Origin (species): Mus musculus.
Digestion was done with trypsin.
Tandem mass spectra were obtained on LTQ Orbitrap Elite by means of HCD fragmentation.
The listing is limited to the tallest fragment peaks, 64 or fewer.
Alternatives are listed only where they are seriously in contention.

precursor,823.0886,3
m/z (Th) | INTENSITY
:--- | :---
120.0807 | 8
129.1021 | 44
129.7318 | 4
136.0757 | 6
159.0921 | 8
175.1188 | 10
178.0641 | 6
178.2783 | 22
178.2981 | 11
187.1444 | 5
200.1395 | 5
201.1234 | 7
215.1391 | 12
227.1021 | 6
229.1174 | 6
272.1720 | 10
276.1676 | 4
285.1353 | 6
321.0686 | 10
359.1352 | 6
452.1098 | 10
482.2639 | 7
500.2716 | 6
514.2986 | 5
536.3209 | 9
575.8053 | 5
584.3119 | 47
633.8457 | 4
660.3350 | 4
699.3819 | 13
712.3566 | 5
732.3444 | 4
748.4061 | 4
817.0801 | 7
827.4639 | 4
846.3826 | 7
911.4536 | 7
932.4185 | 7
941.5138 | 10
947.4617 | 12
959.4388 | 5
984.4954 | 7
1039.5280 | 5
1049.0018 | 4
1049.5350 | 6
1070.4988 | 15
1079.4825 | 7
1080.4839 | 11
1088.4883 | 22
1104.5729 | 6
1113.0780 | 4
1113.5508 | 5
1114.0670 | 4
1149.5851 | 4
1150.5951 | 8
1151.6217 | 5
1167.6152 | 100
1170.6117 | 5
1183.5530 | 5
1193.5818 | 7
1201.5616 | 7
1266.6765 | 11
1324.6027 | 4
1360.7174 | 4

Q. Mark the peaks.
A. 175.1188 y1+ +R, 276.1676 y2+ +T, 536.3209 y4+ +FL, 699.3819 y5+ +Y, 827.4639 y6+ +K, 941.5138 y7+ +N, 1167.6152 y9+ +PE, 584.3119 y9++, 1266.6765 y10+ +V, 633.8457 y10++, 984.4954 y16++, 1049.0018 y17++ +E, 1113.0780 y18++ +K, 500.2716 b4+, 1088.4883 b9+, 1201.5616 b10+ +I, 1149.5851 y9-H2O+, 1150.5951 y9-NH3+, 575.8053 y9-NH3++, 482.2639 b4-H2O+, 712.3566 b6-H2O+, 1183.5530 b10-H2O+, 215.1391 a2+, 817.0801 precursor-H2O+++, 201.1234 internal-DI-CO, 227.1021 internal-PE, 229.1174 internal-DI, 359.1352 internal-GWD, 120.0807 imm F, 136.0757 imm Y, 159.0921 imm W

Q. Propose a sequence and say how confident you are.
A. ELKETEGWDIVPENKYFLTR [high, 99%]

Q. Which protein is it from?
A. Aspartyl aminopeptidase (Dnpep, Q9Z2W0), residues 47 to 66 (not unique: other genes encoding it, 1).

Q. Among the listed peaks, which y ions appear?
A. y1, y2, y4, y5, y6, y7, y9, y10, y16, y17 and y18.

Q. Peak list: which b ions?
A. b4, b9 and b10.

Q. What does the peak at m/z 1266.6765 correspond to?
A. Ion y10+ is the peak at m/z 1266.6765: the last 10 residues (VPENKYFLTR), charge 1+.